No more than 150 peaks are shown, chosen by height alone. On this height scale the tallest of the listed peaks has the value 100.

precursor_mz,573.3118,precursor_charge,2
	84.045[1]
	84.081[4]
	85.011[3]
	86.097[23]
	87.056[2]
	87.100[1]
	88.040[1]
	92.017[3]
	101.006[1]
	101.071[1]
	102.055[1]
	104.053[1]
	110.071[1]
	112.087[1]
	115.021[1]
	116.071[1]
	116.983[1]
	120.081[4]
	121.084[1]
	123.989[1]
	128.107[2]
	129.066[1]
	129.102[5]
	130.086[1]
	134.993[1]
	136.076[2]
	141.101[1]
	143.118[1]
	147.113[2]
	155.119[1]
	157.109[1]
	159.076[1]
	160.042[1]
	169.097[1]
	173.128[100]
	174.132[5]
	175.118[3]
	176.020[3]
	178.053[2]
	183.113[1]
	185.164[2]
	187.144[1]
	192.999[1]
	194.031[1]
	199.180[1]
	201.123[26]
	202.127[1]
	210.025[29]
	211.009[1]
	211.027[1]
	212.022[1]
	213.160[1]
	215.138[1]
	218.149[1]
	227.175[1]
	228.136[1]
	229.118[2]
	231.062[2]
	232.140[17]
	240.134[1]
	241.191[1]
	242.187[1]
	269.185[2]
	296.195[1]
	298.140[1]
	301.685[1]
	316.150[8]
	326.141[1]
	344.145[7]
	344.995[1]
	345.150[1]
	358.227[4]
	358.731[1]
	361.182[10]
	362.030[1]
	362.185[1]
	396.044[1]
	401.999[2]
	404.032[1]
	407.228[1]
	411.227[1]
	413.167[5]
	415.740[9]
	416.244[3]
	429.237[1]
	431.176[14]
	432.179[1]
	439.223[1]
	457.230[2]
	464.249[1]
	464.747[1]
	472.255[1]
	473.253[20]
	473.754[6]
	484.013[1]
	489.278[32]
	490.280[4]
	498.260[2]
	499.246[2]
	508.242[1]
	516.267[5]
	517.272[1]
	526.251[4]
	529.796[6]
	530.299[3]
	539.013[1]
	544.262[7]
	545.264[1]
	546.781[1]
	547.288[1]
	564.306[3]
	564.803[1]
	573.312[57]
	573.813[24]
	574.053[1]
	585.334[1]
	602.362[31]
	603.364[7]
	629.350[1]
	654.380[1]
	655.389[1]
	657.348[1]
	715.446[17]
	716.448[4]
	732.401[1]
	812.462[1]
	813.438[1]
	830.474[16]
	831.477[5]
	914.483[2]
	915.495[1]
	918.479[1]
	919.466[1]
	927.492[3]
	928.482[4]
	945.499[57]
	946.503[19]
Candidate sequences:
1) SIDDLIKEGR [0.99]
PTMs: none; Formula: C48H84N14O18; Mass error: +0.2 ppm; Matched intensity: 85%; Bonds covered: 9 of 9; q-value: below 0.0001; Precursor neutral mass: 1144.609 Da; Order not shown by the fragments: none
Fragment matches: 84.045 imm(E-H2O), 84.081 imm(K-NH3), 86.097 imm(L/I), 87.100 imm(L/I) 13C, 88.040 imm(D), 102.055 imm(E), 112.087 imm(R-NH3), 157.109 y1-H2O, 173.128 a2, 174.132 a2 13C, 175.118 y1, 183.113 b2-H2O, 199.180 internal LI-CO, 201.123 b2, 202.127 b2 13C, 227.175 internal LI, 229.118 internal ID, 231.062 internal DD, 232.140 y2, 242.187 internal IK, 298.140 b3-H2O, 301.685 y5 2+, 316.150 b3, 344.145 internal IDD, 345.150 internal IDD 13C, 358.227 y6 2+, 358.731 y6 2+ 13C, 361.182 y3, 362.185 y3 13C, 407.228 y7-NH3 2+, 413.167 b4-H2O, 415.740 y7 2+, 416.244 y7 2+ 13C, 431.176 b4, 432.179 b4 13C, 457.230 internal IDDL, 464.249 y8-H2O 2+, 472.255 y4-NH3, 473.253 y8 2+, 473.754 y8 2+ 13C, 489.278 y4, 490.280 y4 13C, 516.267 a5, 517.272 a5 13C, 526.251 b5-H2O, 529.796 y9 2+, 530.299 y9 2+ 13C, 544.262 b5, 545.264 b5 13C, 564.306 precursor-H2O 2+, 564.803 precursor-H2O 2+ 13C, 573.312 precursor 2+, 573.813 precursor 2+ 13C, 585.334 y5-NH3, 602.362 y5, 603.364 y5 13C, 629.350 a6, 657.348 b6, 715.446 y6, 716.448 y6 13C, 812.462 y7-H2O, 830.474 y7, 831.477 y7 13C, 914.483 b8, 927.492 y8-H2O, 945.499 y8, 946.503 y8 13C

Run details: The sample originates from Drosophila melanogaster. Experimental condition: material: whole larvae lysate; extract: anti-Myc immunoprecipitation. Digestion: trypsin. Acquisition instrument: Q Exactive.